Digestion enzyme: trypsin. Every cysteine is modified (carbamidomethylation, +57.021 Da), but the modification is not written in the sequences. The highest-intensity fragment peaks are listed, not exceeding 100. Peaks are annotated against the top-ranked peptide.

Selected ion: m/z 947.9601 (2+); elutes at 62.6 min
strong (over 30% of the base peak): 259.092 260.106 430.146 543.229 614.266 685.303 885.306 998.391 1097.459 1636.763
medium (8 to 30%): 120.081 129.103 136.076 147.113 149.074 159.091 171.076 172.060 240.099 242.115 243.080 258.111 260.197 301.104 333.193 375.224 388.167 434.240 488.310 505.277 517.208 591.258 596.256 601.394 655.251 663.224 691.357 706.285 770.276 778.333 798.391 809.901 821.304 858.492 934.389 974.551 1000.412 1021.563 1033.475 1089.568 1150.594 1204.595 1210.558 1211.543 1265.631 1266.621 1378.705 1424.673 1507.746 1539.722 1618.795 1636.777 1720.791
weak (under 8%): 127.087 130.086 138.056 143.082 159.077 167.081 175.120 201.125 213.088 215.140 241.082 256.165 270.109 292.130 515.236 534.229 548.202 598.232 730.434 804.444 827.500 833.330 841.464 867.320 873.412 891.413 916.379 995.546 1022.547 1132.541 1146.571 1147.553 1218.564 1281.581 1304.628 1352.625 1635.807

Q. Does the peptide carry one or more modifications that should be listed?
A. Yes. Reportable: deamidation on Q4.

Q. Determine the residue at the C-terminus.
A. Lysine, written K.

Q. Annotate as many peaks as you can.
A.
* 147.113 = y1+ +K
* 260.197 = y2+ +I
* 375.224 = y3+ +D
* 488.310 = y4+ +L
* 601.394 = y5+ +L
* 730.434 = y6+ +E
* 858.492 = y7+ +Q
* 1021.563 = y8+ +Y
* 1150.594 = y9+ +E
* 1265.631 = y10+ +D
* 1378.705 = y11+ +L
* 1507.746 = y12+ +Q(deam)
* 1635.807 = y13+ +Q
* 260.106 = b2+ +MQ
* 388.167 = b3+ +Q
* 517.208 = b4+ +Q(deam)
* 129.103 = y1-H2O+
* 130.086 = y1-NH3+
* 841.464 = y7-NH3+
* 1618.795 = y13-NH3+
* 809.901 = y13-NH3++
* 243.080 = b2-NH3+
* 136.076 = Imm-Y

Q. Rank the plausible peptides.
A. MQQQ(deam)LDEYQELLDIK 0.99

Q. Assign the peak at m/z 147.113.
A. You are looking at y1+ at m/z 147.113, which corresponds to the last residue (K), charge 1+.

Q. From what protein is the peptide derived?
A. Prelamin-A/C (LMNA, P02545), residues 352 to 366.

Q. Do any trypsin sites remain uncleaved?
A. Missed cleavages: none.